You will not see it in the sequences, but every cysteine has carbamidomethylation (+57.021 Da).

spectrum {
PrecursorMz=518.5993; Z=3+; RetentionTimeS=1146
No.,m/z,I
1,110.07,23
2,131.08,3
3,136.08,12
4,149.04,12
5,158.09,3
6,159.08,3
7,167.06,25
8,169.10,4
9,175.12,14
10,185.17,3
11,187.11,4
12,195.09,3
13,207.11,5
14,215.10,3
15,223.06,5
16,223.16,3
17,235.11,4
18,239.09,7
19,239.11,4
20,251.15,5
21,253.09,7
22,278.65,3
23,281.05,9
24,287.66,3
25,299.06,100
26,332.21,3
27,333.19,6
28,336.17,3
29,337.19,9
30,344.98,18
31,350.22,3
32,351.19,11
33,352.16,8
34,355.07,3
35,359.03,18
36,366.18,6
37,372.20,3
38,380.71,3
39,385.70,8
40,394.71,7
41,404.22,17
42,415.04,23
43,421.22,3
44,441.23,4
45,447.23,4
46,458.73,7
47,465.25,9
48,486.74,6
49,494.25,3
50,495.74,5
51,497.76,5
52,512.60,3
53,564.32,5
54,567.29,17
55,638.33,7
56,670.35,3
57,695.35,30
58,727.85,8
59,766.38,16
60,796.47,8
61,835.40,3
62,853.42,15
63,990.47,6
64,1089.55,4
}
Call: VDHLVHSAGAYASAR (0.99)
PTMs: none
Molecular formula: C67H104N22O21
Calculated monoisotopic mass: 1552.7746 Da
Share of listed intensity explained: 51%
Backbone bonds with an ion: 12 of 14
Protein's organism: Frankia alni
Stretches of unproven order: V1-D2, S13-A14
Labelled peaks: 695.35 (y7), 110.07 (Imm-H), 567.29 (y5), 404.22 (y4), 766.38 (y8), 853.42 (y9), 175.12 (y1), 136.08 (Imm-Y), 351.19 (b6++), 465.25 (b4), 385.70 (b7-H2O++), 352.16 (b3), 394.71 (b7++), 253.09 (int. DH), 458.73 (b9++), 638.33 (y6), 333.19 (y3), 990.47 (y10), 486.74 (y10-H2O++), 366.18 (int. DHL), 207.11 (int. AY-CO), 564.32 (b5), 495.74 (y10++), 251.15 (int. HL), 447.23 (b4-H2O), 187.11 (a2), 235.11 (int. AY), 1089.55 (y11), 350.22 (int. HLV), 158.09 (y1-NH3), 215.10 (b2), 494.25 (b10++), 223.16 (int. HL-CO), 159.08 (int. SA), 131.08 (int. SA-CO), 512.60 (p-H2O+++), 835.40 (y9-H2O), 670.35 (y13++), 421.22 (b8-H2O++)

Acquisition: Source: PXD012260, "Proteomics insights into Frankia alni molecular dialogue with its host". The sample is from Frankia alni ACN14a. Experimental condition: strain: ACN14a. Proteins were subjected to digestion with trypsin. The data come from Q Exactive.